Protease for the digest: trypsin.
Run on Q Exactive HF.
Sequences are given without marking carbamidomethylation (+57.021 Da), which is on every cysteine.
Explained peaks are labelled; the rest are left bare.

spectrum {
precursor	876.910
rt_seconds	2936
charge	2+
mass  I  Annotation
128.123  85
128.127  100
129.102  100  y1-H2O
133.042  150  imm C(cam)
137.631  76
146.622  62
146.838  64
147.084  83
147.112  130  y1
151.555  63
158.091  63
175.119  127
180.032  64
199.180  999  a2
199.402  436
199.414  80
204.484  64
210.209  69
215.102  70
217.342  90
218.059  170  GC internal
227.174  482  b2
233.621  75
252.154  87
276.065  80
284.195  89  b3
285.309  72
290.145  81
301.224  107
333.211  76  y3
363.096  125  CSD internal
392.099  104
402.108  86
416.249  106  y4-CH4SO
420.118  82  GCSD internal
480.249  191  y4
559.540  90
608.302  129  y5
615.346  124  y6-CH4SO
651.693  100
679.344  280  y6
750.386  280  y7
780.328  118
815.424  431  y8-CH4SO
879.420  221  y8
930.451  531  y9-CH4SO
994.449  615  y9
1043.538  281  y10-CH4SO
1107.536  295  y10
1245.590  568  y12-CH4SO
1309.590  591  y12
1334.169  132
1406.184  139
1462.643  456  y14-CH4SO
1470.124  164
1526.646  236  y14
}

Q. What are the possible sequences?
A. ILGCSDLDEAAQM(+15.99)SVK (prob. 99%)